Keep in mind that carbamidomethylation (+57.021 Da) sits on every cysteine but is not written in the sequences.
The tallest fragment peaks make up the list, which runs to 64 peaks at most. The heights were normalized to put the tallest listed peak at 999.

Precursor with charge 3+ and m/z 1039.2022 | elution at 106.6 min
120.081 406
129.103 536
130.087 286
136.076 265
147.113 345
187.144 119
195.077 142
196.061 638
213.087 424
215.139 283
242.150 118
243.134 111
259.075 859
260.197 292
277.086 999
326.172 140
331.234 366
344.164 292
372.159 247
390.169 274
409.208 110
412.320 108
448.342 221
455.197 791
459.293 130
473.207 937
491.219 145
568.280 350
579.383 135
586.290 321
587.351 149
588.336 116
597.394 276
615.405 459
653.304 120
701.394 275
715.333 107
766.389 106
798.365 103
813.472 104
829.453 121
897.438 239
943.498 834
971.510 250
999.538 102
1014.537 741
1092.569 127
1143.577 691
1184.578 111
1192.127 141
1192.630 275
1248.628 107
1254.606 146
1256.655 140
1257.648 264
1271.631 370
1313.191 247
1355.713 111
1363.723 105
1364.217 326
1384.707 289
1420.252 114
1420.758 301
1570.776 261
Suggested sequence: EM[Oxidation]ITLETVLEKLEGELQEANQNQQALK
P(correct): 99%
Competing matches: none found
Mods: oxidation on M2
Share of listed intensity explained: 67%
From protein: V-type proton ATPase 116 kDa subunit a 4 (ATP6V0A4, Q9HBG4)
Location: 92-118
Organism: Homo sapiens
Observed mass: 3114.585 Da
Labelled peaks: 129.103 (y1-H2O), 130.087 (y1-NH3), 147.113 (y1), 187.144 (internal-IT-CO), 213.087 (b2-CH4SO), 215.139 (internal-IT), 242.150 (internal-LQ), 243.134 (internal-LE), 259.075 (b2-H2O), 260.197 (y2), 277.086 (b2), 326.172 (b3-CH4SO), 331.234 (y3), 372.159 (b3-H2O), 390.169 (b3), 459.293 (y4), 473.207 (b4-H2O), 491.219 (b4), 586.290 (b5-H2O), 587.351 (y5), 701.394 (y6), 715.333 (b6-H2O), 829.453 (y7), 943.498 (y8), 1014.537 (y9), 1143.577 (y10), 1192.127 (y21²⁺), 1192.630 (y21²⁺ M+1), 1254.606 (y11-NH3), 1256.655 (y22²⁺), 1271.631 (y11), 1313.191 (y23²⁺), 1363.723 (y24²⁺), 1364.217 (y24²⁺ M+1), 1384.707 (y12), 1420.252 (y25²⁺), 1420.758 (y25²⁺ M+1), 1570.776 (y14)

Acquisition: This sample is of Homo sapiens origin. Conditions of this sample: material: kidney tissue; method: LC-MS/MS, Q Exactive HF. Enzyme used for proteolysis: trypsin. Fragmentation by HCD.